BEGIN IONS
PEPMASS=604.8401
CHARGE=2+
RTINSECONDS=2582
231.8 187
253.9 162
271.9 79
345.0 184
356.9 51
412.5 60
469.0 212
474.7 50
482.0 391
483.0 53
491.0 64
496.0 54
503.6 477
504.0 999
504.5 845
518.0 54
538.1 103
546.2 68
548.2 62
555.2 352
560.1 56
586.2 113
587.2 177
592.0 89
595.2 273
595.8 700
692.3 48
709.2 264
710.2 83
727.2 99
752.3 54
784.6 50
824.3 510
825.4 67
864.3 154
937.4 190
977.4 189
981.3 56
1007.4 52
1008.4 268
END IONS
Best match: VTAIDNLHLGR
Confidence: almost certain
PTMs: none
Calculated monoisotopic mass: 1207.6673 Da
Bond coverage: 9 of 10
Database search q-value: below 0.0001
Matched peaks: y(2) = 231.8, b(3)-H2O = 253.9, b(3) = 271.9, y(3) = 345.0, y(7)(2+) = 412.5, y(8)(2+) = 469.0, y(4) = 482.0, y(4)+i = 483.0, y(9)(2+) = 504.5, y(10)-H2O(2+) = 546.2, y(10)(2+) = 555.2, y(5) = 595.2, precursor-H2O(2+) = 595.8, y(6)-NH3 = 692.3, y(6) = 709.2, b(7) = 727.2, y(7) = 824.3, y(7)+i = 825.4, b(8) = 864.3, y(8) = 937.4, b(9) = 977.4, y(9) = 1008.4

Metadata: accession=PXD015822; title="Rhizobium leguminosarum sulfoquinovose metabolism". Sample source (organism): Rhizobium cf. leguminosarum. Experimental condition: material: whole cell lysate; treatment: sulfoquinovose. Proteolysis was carried out with trypsin. The mass spectrometer used was LTQ Orbitrap Elite, with CID as the fragmentation method. Low-resolution MS/MS; allow 0.5 m/z on fragment masses.